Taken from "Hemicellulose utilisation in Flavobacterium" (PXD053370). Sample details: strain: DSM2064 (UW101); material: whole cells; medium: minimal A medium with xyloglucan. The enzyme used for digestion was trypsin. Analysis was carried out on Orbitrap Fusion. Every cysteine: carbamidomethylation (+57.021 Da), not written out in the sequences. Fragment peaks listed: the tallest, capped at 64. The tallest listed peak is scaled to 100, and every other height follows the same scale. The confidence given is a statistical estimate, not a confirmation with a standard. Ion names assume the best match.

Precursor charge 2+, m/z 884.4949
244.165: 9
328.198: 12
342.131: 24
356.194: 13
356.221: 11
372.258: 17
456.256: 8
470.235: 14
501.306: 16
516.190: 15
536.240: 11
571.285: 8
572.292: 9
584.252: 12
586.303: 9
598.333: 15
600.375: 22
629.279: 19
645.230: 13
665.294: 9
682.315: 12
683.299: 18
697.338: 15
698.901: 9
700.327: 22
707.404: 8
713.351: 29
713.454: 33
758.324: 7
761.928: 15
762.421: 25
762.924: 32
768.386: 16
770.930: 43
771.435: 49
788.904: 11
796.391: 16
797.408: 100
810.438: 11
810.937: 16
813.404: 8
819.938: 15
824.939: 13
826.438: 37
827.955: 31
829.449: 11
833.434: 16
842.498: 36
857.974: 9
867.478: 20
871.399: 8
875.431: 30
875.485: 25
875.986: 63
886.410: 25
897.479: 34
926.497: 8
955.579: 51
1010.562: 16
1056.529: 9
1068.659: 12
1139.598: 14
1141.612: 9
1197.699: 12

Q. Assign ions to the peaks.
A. y2 244.165; y3 372.258; y4 501.306; y5 600.375; y6 713.454; y7 842.498; y8 955.579; y9 1068.659; y10 1197.699; y13++ 770.930; y14++ 827.955; b3 356.194; b4 470.235; b5 571.285; b6 700.327; b7 813.404; b8 926.497; b13++ 762.924; y13-H2O++ 761.928; y13-NH3++ 762.421; b6-H2O 682.315; b6-NH3 683.299; b7-NH3 796.391; a3 328.198; precursor-H2O++ 875.485; precursor-NH3++ 875.986; internal-EII 356.221; y13++ isotope 771.435

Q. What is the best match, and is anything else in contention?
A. LNQNTEIIELVEKPK 99%